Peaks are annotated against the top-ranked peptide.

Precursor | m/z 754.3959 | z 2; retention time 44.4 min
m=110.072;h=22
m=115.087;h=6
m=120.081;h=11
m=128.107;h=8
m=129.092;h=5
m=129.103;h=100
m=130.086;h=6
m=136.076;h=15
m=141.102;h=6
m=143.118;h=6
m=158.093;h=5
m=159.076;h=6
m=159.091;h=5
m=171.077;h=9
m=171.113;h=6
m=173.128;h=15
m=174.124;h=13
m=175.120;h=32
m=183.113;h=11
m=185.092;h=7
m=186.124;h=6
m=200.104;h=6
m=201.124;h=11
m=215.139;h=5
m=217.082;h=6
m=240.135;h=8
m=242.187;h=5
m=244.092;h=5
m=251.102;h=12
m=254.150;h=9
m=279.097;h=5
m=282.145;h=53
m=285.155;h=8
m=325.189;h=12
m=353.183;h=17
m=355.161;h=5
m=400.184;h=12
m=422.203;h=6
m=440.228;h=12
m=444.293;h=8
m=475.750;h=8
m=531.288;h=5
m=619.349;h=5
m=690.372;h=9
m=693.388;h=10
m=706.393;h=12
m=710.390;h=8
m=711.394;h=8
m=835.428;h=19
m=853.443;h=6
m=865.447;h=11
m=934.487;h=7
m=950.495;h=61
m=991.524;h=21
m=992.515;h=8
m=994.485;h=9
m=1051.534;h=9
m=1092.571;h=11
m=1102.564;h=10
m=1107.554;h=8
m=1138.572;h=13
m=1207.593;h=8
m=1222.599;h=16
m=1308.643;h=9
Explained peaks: 136.076 is imm(Y), 158.093 is y1-17, 175.120 is y1, 282.145 is b3-17, 353.183 is b4-17, 475.750 is y8^2, 619.349 is y5, 690.372 is y6, 835.428 is y7-18, 853.443 is y7, 950.495 is y8, 1051.534 is y9, 1138.572 is y10
Proposed peptide: QVAASTPYATELTR
Confidence: 0.99
PTMs: none
Chemical formula: C65H106N18O23
Share of listed intensity explained: 32%
Backbone bonds with an ion: 7 of 13
Protein's organism: Streptomyces peucetius
Precursor neutral mass: 1506.777 Da
Order taken from the database: Q1-A4, T10-T13

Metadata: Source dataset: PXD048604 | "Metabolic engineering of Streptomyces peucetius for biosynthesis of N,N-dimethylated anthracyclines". Sample species: Streptomyces peucetius subsp. caesius. The industrial Streptomyces peucetius strain G001 was engineered with aclarubicin and rhodomycin pathway genes and a dnrS deletion to produce N,N-dimethylated anthracyclines. Label-free quantitative proteomics of the engineered strain MAG304, grown in E1 medium and harvested after 2, 3 or 4 days, was used to check whether the P450 DoxA is abundant enough. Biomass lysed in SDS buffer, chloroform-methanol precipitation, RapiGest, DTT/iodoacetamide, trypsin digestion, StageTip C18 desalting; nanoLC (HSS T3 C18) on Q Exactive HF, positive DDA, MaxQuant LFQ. Digest: trypsin. Instrument: Q Exactive HF (fragmentation by HCD).